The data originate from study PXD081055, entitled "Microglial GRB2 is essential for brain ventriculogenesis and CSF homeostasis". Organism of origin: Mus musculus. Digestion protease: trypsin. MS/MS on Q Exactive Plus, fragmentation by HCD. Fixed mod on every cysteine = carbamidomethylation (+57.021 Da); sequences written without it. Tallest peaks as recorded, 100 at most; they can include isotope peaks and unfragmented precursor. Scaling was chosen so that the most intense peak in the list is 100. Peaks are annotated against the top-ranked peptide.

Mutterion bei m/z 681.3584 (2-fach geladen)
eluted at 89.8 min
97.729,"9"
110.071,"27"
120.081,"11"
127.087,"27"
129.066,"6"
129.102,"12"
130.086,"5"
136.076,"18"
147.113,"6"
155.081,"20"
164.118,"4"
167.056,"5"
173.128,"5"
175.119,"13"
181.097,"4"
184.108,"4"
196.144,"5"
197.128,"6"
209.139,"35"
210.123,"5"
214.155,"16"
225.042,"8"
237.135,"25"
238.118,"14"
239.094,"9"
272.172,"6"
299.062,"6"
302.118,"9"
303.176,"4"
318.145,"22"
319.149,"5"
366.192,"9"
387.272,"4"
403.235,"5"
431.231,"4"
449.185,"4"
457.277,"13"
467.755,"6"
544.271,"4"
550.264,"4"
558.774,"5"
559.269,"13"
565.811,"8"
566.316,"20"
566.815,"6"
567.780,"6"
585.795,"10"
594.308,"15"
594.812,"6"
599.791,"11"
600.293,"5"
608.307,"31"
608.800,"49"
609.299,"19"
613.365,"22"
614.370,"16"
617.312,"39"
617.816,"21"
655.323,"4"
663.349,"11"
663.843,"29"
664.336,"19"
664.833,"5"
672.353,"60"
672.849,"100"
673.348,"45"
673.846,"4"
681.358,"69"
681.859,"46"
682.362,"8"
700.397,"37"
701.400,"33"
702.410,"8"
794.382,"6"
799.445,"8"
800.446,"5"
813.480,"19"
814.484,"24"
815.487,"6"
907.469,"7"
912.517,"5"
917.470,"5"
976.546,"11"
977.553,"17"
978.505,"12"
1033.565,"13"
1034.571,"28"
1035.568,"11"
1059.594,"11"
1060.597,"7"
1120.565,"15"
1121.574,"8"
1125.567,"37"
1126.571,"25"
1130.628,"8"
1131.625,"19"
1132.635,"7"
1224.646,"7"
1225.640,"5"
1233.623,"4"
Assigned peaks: 175.119 y1, 303.176 y2, 794.382 y6, 907.469 y7, 978.505 y8, 1125.567 y9, 1224.646 y10, 237.135 b2, 594.308 b10^2, 366.192 b3-H2O, 585.795 b10-NH3^2, 209.139 a2, 672.353 parent-H2O^2, 672.849 parent-NH3^2, 681.358 parent^2, 110.071 H immonium, 120.081 F immonium, 594.812 b10^2 iso1, 673.348 parent-NH3^2 iso1, 673.846 parent-NH3^2 iso2, 681.859 parent^2 iso1, 682.362 parent^2 iso2, 1126.571 y9 iso1, 1225.640 y10 iso1
Shortlist:
1. HVFALFNTEQR	35%
2. HVFAIFNTEQR	35%
Measured neutral mass: 1360.702 Da